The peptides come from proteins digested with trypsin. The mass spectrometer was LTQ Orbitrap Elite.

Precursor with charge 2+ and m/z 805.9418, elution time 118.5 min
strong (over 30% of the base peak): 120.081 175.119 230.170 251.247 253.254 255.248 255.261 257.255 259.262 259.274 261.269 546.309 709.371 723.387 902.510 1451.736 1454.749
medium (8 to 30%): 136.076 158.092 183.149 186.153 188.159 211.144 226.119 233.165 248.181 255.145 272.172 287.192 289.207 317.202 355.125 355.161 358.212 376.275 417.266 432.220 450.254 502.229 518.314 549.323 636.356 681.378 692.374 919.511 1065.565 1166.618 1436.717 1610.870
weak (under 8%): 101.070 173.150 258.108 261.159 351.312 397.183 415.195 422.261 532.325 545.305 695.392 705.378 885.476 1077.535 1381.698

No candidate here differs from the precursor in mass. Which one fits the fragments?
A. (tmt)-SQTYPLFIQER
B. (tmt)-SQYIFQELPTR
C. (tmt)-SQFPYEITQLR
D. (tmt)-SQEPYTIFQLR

(tmt)-SQTYPLFIQER, listed as A. The counts of b and y ions that match are 11 for A, 3 for B, 3 for C and 3 for D.

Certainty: 99%
Fragment assignments:
101.070 imm. Q
120.081 imm. F
136.076 imm. Y
158.092 y(1)-NH3+
175.119 y(1)+
230.170 cleaved tag
289.207 a(1)+
317.202 b(1)+
358.212 internal-PLF
415.195 y(3)-NH3+
417.266 a(2)+
432.220 y(3)+
518.314 a(3)+
545.305 y(4)+
546.309 b(3)+
681.378 a(4)+
692.374 y(5)+
709.371 b(4)+
885.476 y(7)-NH3+
902.510 y(7)+
919.511 b(6)+
1065.565 y(8)+
1166.618 y(9)+
1610.870 p+